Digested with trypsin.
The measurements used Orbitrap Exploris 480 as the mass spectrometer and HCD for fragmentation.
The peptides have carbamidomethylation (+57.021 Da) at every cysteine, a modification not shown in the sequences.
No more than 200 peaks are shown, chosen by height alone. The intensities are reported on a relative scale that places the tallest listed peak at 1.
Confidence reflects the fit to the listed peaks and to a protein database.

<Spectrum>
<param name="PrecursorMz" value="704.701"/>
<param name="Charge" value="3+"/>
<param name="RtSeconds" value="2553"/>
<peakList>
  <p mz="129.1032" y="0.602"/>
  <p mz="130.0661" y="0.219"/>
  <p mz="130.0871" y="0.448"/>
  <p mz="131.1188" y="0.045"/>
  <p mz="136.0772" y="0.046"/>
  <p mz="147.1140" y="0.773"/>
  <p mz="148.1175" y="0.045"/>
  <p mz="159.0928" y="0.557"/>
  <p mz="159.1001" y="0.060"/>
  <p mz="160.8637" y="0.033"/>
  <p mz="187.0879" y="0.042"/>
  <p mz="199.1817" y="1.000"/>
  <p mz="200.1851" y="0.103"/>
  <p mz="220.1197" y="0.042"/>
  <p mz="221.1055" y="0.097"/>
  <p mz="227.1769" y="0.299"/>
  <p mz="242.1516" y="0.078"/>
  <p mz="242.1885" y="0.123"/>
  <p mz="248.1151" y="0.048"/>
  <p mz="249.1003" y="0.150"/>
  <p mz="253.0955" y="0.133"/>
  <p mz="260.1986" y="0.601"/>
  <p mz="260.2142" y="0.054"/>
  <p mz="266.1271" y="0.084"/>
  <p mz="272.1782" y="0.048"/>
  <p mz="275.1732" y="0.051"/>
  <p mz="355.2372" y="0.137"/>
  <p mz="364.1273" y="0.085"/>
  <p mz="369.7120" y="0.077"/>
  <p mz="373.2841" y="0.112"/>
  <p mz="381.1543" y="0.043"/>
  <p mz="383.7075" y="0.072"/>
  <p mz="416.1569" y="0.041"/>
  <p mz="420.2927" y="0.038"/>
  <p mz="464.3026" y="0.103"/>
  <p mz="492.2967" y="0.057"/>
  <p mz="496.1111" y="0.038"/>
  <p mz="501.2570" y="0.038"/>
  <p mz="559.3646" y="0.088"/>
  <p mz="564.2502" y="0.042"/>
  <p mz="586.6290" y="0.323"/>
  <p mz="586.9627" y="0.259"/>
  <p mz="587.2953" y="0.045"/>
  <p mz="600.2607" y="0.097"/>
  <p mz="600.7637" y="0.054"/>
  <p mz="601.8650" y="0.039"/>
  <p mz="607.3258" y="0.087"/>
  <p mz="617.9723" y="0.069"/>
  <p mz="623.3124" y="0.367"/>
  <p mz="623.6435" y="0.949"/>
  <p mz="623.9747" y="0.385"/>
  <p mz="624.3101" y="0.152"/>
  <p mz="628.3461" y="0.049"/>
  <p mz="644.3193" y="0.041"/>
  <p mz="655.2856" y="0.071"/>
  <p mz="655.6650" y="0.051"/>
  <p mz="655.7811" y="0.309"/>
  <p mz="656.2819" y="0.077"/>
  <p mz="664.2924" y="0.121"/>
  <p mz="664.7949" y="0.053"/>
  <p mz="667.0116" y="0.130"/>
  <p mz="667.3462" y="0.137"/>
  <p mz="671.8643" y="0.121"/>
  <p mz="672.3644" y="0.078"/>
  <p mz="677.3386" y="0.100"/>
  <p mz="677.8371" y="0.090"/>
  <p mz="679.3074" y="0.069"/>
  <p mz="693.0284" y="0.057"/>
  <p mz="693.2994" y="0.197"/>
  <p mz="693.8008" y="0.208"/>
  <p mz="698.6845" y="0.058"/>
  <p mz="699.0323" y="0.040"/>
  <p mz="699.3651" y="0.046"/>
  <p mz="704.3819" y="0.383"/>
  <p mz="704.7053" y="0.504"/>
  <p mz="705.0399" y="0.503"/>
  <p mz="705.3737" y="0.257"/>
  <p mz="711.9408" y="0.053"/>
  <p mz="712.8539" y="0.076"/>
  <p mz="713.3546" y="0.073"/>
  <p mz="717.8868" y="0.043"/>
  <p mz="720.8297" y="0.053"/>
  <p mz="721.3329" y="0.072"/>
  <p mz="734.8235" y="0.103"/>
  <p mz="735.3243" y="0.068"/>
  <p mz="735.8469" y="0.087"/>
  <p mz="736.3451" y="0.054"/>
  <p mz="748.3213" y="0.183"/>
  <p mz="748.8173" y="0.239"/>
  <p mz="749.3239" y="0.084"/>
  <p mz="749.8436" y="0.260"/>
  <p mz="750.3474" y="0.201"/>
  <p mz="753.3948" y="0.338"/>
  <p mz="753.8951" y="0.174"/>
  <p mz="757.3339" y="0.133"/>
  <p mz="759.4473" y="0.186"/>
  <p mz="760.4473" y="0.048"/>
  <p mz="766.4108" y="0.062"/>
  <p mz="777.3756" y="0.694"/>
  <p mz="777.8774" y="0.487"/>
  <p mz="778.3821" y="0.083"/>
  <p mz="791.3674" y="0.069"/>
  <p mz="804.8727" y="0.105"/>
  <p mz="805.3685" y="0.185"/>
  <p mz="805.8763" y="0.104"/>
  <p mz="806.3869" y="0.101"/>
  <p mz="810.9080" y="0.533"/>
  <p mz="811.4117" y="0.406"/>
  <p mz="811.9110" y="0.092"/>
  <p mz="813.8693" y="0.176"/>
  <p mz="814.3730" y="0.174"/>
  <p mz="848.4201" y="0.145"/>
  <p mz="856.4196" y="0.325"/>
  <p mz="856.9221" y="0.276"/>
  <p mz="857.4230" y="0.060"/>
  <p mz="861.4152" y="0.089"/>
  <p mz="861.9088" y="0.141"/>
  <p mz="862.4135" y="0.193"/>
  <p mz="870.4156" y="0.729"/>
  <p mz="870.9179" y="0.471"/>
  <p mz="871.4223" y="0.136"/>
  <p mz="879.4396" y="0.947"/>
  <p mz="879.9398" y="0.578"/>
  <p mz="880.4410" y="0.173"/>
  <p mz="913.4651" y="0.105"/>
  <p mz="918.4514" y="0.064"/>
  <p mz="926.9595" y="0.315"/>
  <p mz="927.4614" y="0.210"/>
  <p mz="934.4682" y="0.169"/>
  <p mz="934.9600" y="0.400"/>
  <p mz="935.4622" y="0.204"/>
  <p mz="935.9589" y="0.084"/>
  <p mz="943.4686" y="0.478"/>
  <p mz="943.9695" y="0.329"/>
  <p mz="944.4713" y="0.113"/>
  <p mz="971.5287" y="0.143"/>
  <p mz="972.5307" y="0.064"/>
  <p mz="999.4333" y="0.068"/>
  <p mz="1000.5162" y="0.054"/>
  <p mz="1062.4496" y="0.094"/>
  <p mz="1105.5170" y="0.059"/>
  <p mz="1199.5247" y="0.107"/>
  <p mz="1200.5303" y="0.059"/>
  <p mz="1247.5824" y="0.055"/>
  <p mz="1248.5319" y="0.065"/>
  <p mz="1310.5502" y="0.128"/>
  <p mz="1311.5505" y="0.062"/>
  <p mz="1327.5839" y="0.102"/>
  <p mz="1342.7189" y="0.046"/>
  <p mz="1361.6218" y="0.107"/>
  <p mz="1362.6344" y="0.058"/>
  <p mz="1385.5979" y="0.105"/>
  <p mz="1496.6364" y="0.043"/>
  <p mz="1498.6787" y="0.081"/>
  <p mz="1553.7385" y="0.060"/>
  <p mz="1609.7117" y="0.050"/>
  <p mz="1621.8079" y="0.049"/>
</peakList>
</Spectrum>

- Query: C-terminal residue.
  Lysine (K).

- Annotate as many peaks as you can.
  147.11 (y1 +K) | 260.20 (y2 +L) | 373.28 (y3 +L) | 559.36 (y4 +W) | 759.45 (y6 +AE) | 971.53 (y8 +PD) | 628.35 (y10 2+ +QR) | 1342.72 (y11 +S) | 671.86 (y11 2+) | 753.39 (y12 2+ +Y) | 810.91 (y13 2+ +D) | 879.44 (y14 2+ +H) | 586.63 (y14 3+) | 943.47 (y15 2+ +Q) | 667.01 (y16 3+ +I) | 227.18 (b2 +LI) | 355.24 (b3 +Q) | 492.30 (b4 +H) | 607.33 (b5 +D) | 677.34 (b11 2+) | 712.85 (b12 2+ +A) | 1553.74 (b13 +E) | 777.38 (b13 2+) | 870.42 (b14 2+ +W) | 926.96 (b15 2+ +L) | 129.10 (y1-H2O) | 130.09 (y1-NH3) | 242.19 (y2-H2O) | 934.47 (y15-H2O 2+) | 934.96 (y15-NH3 2+) | 861.42 (b14-H2O 2+) | 861.91 (b14-NH3 2+) | 918.45 (b15-NH3 2+) | 199.18 (a2) | 464.30 (a4) | 699.03 (prec-NH3 3+) | 704.71 (prec 3+) | 242.15 (IQ internal) | 253.10 (HD internal) | 266.13 (QH internal) | 381.15 (QHD internal) | 416.16 (HDY internal) | 136.08 (Y immonium) | 159.09 (W immonium) | 148.12 (y1 13C) | 200.19 (a2 13C) | 586.96 (y14 3+ 13C) | 587.30 (y14 3+ 13C2) | 667.35 (y16 3+ 13C) | 672.36 (y11 2+ 13C) | 677.84 (b11 2+ 13C) | 699.37 (prec-NH3 3+ 13C) | 705.04 (prec 3+ 13C) | 705.37 (prec 3+ 13C2) | 713.35 (b12 2+ 13C) | 753.90 (y12 2+ 13C) | 760.45 (y6 13C) | 777.88 (b13 2+ 13C) | 778.38 (b13 2+ 13C2) | 811.41 (y13 2+ 13C) | 811.91 (y13 2+ 13C2) | 862.41 (b14-NH3 2+ 13C) | 870.92 (b14 2+ 13C) | 871.42 (b14 2+ 13C2) | 879.94 (y14 2+ 13C) | 880.44 (y14 2+ 13C2) | 927.46 (b15 2+ 13C) | 935.46 (y15-NH3 2+ 13C) | 935.96 (y15-NH3 2+ 13C2) | 943.97 (y15 2+ 13C) | 944.47 (y15 2+ 13C2) | 972.53 (y8 13C)

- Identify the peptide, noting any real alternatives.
  LIQHDYSQRPDAEWLLK, 0.99